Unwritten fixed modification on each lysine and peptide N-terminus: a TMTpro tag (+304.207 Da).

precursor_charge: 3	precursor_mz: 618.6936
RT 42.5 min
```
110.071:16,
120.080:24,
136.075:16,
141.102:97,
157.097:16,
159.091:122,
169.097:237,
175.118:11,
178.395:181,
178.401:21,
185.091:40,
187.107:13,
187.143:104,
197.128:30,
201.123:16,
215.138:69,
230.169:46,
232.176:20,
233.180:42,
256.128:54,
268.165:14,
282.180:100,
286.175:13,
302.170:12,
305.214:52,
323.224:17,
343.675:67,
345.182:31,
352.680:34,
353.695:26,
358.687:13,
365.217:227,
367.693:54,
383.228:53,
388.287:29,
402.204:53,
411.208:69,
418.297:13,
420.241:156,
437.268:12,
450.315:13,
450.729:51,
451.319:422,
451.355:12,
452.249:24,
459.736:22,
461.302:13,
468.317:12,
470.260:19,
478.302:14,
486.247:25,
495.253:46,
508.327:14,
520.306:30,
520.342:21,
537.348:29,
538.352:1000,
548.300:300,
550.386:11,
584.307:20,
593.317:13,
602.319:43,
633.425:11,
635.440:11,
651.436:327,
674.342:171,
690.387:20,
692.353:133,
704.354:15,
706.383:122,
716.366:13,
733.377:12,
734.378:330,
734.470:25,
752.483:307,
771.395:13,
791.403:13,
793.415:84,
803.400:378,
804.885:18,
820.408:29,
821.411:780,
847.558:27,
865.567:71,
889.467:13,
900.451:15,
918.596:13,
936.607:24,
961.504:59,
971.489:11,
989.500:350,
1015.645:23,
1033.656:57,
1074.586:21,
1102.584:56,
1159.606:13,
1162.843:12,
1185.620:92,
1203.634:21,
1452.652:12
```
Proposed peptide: DQWSPALTLSK
P(correct): 99%
Mods: only the fixed ones
Molecular formula: C72[13C]14H138N16[15N]4O24
Error: +2.5 ppm
Cleavages seen: 10 of 10
Measured neutral mass: 1853.059 Da
Peaks accounted for: 141.102 -> int PA-CO, 157.097 -> int SP-CO, 159.091 -> imm W, 169.097 -> int PA, 185.091 -> int SP, 187.143 -> int LT-CO, 197.128 -> int LT-H2O, 201.123 -> int LS, 215.138 -> int LT, 256.128 -> int SPA, 268.165 -> int ALT-H2O, 282.180 -> int PAL, 286.175 -> int ALT, 302.170 -> int TLS, 305.214 -> tag ion, 383.228 -> int PALT, 420.241 -> b1, 451.319 -> y1, 508.327 -> y7-H2O^2, 520.306 -> a2, 520.342 -> y2-H2O, 538.352 -> y2, 548.300 -> b2, 633.425 -> y3-H2O, 651.436 -> y3, 706.383 -> a3, 716.366 -> b3-H2O, 734.378 -> b3, 734.470 -> y4-H2O, 752.483 -> y4, 793.415 -> a4, 803.400 -> b4-H2O, 821.411 -> b4, 847.558 -> y5-H2O, 865.567 -> y5, 900.451 -> b5-H2O, 918.596 -> y6-H2O, 936.607 -> y6, 961.504 -> a6, 971.489 -> b6-H2O, 989.500 -> b6, 1015.645 -> y7-H2O, 1033.656 -> y7, 1074.586 -> a7, 1102.584 -> b7, 1185.620 -> b8-H2O, 1203.634 -> b8

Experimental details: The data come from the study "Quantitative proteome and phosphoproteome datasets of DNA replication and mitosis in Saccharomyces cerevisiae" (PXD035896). The sample was prepared from Saccharomyces cerevisiae. Protein cleavage by trypsin. Ion dissociation was performed by HCD.